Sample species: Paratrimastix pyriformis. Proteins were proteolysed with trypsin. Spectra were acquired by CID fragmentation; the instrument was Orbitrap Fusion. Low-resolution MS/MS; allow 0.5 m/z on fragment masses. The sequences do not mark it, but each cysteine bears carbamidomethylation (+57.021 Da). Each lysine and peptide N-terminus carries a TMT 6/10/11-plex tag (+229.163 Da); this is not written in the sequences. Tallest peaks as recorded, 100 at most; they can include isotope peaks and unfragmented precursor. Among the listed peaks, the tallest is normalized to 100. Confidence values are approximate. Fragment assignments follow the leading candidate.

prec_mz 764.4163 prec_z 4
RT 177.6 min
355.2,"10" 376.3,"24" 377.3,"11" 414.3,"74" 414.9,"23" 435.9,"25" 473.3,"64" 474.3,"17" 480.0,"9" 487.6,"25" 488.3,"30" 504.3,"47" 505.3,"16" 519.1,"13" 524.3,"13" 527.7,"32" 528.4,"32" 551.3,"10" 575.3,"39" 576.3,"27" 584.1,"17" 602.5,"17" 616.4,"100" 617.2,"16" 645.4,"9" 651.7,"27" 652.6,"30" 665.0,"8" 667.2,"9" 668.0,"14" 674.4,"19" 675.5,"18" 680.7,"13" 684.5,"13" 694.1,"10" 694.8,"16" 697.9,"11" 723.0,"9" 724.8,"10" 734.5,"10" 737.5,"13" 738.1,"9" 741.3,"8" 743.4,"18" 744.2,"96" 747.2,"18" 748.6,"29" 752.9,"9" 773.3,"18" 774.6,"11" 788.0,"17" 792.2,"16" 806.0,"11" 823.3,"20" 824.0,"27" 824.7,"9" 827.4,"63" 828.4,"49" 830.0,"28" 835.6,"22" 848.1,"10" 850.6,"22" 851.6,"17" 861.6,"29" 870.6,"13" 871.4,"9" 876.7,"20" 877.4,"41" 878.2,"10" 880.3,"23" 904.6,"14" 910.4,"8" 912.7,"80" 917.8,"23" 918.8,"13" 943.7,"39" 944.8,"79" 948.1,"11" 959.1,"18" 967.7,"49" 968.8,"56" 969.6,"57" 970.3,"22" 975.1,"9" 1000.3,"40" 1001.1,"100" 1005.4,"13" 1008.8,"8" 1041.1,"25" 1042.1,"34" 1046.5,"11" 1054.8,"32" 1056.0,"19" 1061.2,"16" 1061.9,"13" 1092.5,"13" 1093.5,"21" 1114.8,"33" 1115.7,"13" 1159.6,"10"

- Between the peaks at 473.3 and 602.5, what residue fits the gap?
  Delta = 129.2; match: glutamate (E) (residue mass 129.0).

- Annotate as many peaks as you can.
  b13(2+) at 744.2; y14(2+) at 912.7; y5(2+) at 414.3; y2 at 473.3; y5 at 827.4; b17(2+) at 967.7; y13(2+) at 877.4; b19(2+) at 1114.8; y1 at 376.3; b5 at 773.3; b14(2+) at 788.0; y2 isotope at 474.3; y3 at 602.5; b6 at 904.6; b8 at 1046.5; y15(2+) at 948.1

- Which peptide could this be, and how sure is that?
  DTLTIMAANAAGQSIFVFFPQEPK
Probability correct: 99%

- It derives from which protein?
  DNA-directed RNA polymerases I (PAPYR_2523, A0ABQ8UQG1), residues 52 to 75.

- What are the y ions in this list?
  y1, y2, y3, y5, y13, y14 and y15.